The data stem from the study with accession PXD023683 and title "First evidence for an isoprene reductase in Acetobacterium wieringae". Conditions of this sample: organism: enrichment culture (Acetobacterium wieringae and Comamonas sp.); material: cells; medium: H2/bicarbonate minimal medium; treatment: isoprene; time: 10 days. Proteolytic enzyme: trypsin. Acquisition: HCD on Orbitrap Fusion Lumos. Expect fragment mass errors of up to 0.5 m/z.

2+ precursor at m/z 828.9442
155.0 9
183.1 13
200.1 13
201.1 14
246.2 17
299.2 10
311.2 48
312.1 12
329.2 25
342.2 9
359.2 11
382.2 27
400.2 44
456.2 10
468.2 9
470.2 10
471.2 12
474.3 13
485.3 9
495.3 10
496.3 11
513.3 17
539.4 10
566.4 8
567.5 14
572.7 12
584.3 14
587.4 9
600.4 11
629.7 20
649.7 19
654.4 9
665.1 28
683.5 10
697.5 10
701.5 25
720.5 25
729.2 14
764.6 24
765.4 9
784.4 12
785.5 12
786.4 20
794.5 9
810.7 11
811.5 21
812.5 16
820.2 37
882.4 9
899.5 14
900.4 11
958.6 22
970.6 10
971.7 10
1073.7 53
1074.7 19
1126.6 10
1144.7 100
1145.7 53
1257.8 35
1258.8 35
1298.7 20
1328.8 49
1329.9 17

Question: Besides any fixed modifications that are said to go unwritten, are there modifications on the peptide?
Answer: Nope.

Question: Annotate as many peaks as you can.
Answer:
246.2	y2
359.2	y3
474.3	y4
587.4	y5
701.5	y6
958.6	y8
1073.7	y9
1144.7	y10
1257.8	y11
629.7	y11++
1328.8	y12
665.1	y12++
729.2	y13++
764.6	y14++
201.1	b2
329.2	b3
400.2	b4
513.3	b5
584.3	b6
1298.7	b12
342.2	y3-NH3
683.5	y6-H2O
1126.6	y10-H2O
183.1	b2-H2O
311.2	b3-H2O
382.2	b4-H2O
495.3	b5-H2O
496.3	b5-NH3
566.4	b6-H2O
485.3	a5
820.2	p-H2O++
1074.7	y9 isotope
1145.7	y10 isotope
1258.8	y11 isotope
1329.9	y12 isotope

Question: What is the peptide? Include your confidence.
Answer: EAQALADEKNLDLVK (confident, 99%)

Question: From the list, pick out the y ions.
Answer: y2, y3, y4, y5, y6, y8, y9, y10, y11, y12, y13 and y14.

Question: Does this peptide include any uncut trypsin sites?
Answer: Missed cleavages: 1; C-terminal to K9.